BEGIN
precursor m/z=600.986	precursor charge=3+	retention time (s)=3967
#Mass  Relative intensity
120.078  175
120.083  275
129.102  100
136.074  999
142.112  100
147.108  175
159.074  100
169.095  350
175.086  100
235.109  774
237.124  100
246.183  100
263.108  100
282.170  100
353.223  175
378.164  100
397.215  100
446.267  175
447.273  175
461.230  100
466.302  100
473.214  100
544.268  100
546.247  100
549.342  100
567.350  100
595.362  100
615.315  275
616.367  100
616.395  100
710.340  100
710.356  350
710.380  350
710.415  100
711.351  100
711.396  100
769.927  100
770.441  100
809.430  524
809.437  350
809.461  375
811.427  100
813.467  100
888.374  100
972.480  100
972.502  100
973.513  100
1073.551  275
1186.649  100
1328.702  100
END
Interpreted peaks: 147.11 (y1 +K); 246.18 (y2 +V); 595.36 (y5 +VYS); 710.38 (y6 +D); 809.44 (y7 +V); 972.50 (y8 +Y); 1073.55 (y9 +T); 1186.65 (y10 +I); 1328.70 (y12 +AA); 769.93 (y14^2+ +PL); 263.11 (b2 +DF); 544.27 (b5 +PLA); 615.32 (b6 +A); 129.10 (y1-18); 811.43 (b8-18); 235.11 (a2); 353.22 (internal PLAA); 378.16 (internal YVD); 466.30 (internal PLAAI); 567.35 (internal PLAAIT); 120.08 (imm F); 136.07 (imm Y); 770.44 (y14^2+ isotope); 973.51 (y8 isotope)
Likeliest peptide: DFPLAAITYVDVYSVK
Chance of being right: 99%
Other contenders: none close
Modifications: none
Elemental formula: C86H129N17O25
Calculated monoisotopic mass: 1799.9346 Da
Share of listed intensity explained: 56%
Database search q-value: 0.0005
Precursor neutral mass: 1799.936 Da

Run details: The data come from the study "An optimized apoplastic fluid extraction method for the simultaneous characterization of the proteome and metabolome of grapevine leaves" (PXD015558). The sample material stems from Vitis vinifera. Recorded for this sample: material: leaf apoplastic fluid; extract: apoplastic proteins, methanol/ammonium acetate precipitated, in-gel trypsin digest. Digested with trypsin. Instrument: TripleTOF 6600.